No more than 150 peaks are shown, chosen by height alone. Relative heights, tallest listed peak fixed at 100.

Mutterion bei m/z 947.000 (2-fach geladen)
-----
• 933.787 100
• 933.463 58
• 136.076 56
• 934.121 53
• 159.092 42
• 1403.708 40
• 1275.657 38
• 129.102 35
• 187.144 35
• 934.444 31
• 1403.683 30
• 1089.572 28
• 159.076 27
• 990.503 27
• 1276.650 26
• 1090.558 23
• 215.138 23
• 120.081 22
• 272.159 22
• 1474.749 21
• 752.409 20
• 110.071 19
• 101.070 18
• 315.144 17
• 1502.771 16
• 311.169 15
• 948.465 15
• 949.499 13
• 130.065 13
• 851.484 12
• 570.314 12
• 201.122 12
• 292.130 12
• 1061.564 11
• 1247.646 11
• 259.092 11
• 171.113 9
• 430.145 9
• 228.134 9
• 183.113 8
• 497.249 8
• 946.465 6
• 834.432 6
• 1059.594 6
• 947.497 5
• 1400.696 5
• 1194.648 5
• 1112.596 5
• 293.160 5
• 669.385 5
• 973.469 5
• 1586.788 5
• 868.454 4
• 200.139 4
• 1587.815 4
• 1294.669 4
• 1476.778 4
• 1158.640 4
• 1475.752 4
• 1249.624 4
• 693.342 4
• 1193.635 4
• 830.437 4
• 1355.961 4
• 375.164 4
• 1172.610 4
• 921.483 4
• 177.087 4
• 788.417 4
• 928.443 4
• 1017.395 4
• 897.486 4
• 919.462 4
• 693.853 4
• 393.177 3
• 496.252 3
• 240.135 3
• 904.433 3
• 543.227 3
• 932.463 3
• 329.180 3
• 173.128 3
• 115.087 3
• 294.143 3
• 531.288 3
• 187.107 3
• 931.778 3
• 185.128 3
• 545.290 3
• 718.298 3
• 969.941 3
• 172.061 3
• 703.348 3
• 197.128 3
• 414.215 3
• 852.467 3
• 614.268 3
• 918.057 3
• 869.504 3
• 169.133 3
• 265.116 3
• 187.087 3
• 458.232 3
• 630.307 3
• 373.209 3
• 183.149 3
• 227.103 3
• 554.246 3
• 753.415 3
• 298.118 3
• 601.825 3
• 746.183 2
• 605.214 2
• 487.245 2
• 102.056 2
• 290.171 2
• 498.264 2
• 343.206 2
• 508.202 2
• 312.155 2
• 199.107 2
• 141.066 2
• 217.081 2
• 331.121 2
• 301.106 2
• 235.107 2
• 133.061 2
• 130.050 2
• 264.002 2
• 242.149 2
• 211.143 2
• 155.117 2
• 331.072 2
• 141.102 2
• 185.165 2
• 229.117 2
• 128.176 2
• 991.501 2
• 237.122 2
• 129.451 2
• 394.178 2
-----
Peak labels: 101.070 (a2) | 102.056 (y1-H2O) | 136.076 (imm. Y) | 159.076 (y2-H2O) | 159.092 (imm. W) | 177.087 (y2) | 272.159 (y3-H2O) | 290.171 (y3) | 292.130 (b3) | 311.169 (internal QVT-H2O) | 329.180 (internal QVT) | 373.209 (y4-H2O) | 375.164 (b4-H2O) | 393.177 (b4) | 394.178 (b4 iso1) | 414.215 (internal VWQ) | 487.245 (b9-NH3 2+) | 508.202 (b5) | 545.290 (b10 2+) | 570.314 (internal RVWQ) | 605.214 (b6-NH3) | 693.853 (b12-NH3 2+) | 718.298 (b7-NH3) | 973.469 (b9-NH3) | 990.503 (b9) | 991.501 (b9 iso1) | 1059.594 (y9) | 1089.572 (b10) | 1275.657 (b11) | 1276.650 (b11 iso1) | 1403.708 (b12) | 1502.771 (b13) | 1586.788 (b14-NH3)
Peptide matches:
  AGYTDNLVRVWQVTIGT - very strong, 99%
Modifications: none
Formula: C85H133N23O26
Theoretical neutral mass: 1891.9792 Da
Bond coverage: 11 of 16
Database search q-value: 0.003
Protein: Small ribosomal subunit protein RACK1 (Rack1, P68040)
Protein positions: 300-316
Order not shown by the fragments: A1-Y3, N6-V8, G16-T17

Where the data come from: The specimen is from Mus musculus. Sample conditions: extract: 80% acetonitrile supernatant, HLB solid phase extraction, reduced and alkylated peptides. The peptides went into the measurement without being digested by a protease. The instrument was Q Exactive.